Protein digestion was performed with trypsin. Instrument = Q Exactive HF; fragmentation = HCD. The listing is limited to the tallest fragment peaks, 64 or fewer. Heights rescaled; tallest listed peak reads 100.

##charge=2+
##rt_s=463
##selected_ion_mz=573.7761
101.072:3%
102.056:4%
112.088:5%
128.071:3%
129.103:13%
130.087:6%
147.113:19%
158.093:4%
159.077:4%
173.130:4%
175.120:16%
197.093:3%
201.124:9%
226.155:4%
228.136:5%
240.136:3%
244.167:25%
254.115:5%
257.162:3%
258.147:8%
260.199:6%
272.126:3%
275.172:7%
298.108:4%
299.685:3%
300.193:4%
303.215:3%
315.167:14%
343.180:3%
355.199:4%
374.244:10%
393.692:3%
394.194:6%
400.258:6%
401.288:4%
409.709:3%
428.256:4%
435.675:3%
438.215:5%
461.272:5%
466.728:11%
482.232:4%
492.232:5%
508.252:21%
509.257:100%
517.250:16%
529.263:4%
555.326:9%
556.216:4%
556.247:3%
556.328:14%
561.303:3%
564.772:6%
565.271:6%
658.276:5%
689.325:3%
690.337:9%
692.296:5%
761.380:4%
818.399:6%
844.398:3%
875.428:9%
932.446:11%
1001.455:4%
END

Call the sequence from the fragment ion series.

Taking the precursor at m/z 573.7761 with its charge of 2+, we get a neutral mass of 1145.538 Da.

The y series is read from the C-terminus and starts from water plus a proton (19.018):
y1 147.113: +128.095 = K
y2 303.215: +156.102 = R
y4 561.303: +258.088 = a gap consistent with E + E
y5 690.337: +129.034 = E
y6 761.380: +71.043 = A
y7 818.399: +57.019 = G
y8 875.428: +57.029 = G
y9 932.446: +57.018 = G
From: last y ion; to: whole peptide (MH+); difference: 214.10 = a gap that fits D + V (order open)

Combined: [gap 214.10]GGGAE[gap 258.088]RK. These steps give only the mass of each gap.

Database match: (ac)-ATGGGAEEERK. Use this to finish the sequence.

(ac)-AT accounts for the 214.10 gap (calc. 214.095).
EE accounts for the 258.088 gap (calc. 258.085).
Calculated mass 1145.531 Da; observed 1145.538 Da.

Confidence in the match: 99%
Peaks accounted for: 147.113 -> y1 | 303.215 -> y2 | 561.303 -> y4 | 690.337 -> y5 | 761.380 -> y6 | 818.399 -> y7 | 409.709 -> y7++ | 875.428 -> y8 | 438.215 -> y8++ | 932.446 -> y9 | 466.728 -> y9++ | 517.250 -> y10++ | 272.126 -> b3 | 129.103 -> y1-H2O | 130.087 -> y1-NH3 | 508.252 -> y10-H2O++ | 197.093 -> b2-H2O | 254.115 -> b3-H2O | 564.772 -> prec-H2O++ | 102.056 -> imm. E | 112.088 -> imm. R-NH3 | 565.271 -> prec-H2O++ M+1